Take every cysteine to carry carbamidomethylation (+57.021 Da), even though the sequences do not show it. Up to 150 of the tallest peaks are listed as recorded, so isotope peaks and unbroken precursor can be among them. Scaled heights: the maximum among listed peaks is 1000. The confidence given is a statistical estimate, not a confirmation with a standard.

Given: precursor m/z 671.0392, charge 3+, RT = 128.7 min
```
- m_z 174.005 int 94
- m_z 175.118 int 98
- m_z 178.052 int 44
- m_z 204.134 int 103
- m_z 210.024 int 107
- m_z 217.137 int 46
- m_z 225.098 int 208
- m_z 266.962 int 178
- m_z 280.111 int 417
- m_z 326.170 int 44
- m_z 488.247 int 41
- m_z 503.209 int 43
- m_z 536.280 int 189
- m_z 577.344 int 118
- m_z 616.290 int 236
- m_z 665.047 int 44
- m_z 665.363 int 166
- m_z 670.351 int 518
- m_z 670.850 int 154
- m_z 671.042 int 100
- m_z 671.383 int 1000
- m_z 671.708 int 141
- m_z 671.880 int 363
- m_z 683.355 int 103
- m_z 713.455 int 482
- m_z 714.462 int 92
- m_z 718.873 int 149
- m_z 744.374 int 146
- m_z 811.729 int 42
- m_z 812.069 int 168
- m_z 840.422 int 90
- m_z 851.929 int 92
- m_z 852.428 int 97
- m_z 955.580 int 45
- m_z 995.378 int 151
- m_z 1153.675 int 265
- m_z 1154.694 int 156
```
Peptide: HSFMIKNPTEIPEVLKK [0.90]
Modified residues: none | Formula: C92H151N23O25S | Calculated monoisotopic mass: 2010.0972 Da | Share of listed intensity explained: 29% | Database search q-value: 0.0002 | Protein match: Acetolactate synthase (ilvI, Q88DY8) | Location: 128-144 | Observed mass: 2010.096 Da | Residues the ladder does not order: H1-S2, F3-M4, K6-N7, P8-T9, E10-I11, P12-K17
Labelled peaks: 225.098 b2, 326.170 internal PEV, 503.209 b4, 577.344 y10++, 616.290 b5, 665.363 parent-NH3+++, 671.042 parent+++, 713.455 y6, 714.462 y6 M+1, 840.422 b7-H2O, 955.580 y8, 1153.675 y10

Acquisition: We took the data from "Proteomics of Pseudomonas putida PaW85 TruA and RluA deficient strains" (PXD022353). Source species: Pseudomonas putida KT2440. Experimental condition: strain: PaW85 (KT2440 isogenic); material: whole cells; genotype: rluA deletion; medium: M9 glucose + casamino acids; time: mid-log phase. Enzyme: trypsin. The instrument was LTQ Orbitrap XL.